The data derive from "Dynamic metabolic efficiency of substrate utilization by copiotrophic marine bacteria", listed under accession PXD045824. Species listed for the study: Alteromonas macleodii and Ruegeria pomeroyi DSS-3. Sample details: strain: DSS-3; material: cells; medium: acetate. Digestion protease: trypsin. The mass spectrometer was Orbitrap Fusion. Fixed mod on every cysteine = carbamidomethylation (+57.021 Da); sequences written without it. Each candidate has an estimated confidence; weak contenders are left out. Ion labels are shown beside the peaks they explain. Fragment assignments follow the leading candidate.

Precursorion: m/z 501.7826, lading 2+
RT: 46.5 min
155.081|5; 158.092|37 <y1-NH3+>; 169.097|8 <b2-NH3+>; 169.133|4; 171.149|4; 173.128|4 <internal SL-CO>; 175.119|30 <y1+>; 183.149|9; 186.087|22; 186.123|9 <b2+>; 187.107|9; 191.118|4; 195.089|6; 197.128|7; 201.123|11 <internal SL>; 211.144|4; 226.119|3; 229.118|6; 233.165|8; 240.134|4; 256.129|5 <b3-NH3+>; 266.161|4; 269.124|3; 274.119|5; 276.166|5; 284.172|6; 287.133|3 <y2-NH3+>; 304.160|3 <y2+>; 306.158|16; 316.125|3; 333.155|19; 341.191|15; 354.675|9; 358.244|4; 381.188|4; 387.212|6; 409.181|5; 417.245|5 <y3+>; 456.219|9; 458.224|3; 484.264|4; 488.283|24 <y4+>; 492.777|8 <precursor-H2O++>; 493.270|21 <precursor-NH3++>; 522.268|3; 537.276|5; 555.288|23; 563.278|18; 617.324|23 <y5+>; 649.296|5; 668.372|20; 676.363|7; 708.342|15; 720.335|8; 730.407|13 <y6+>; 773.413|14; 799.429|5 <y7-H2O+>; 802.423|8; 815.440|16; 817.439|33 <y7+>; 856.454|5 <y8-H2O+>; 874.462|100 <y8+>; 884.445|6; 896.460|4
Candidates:
- KGSLEALER, confident, 99%
Modifications: none
Bonds covered: 8 of 8
Source protein: Uncharacterized protein (SPO1281, Q5LTX9)
Observed mass: 1001.551 Da
Stretches of unproven order: none
Further peaks fit a co-eluting peptide: NAFIVDGHK (2+, m/z 500.76): 186.087 [b2+], 284.172 [y2+], 333.155 [b3+], 341.191 [y3+], 456.219 [y4+], 555.288 [y5+], 668.372 [y6+], 815.440 [y7+]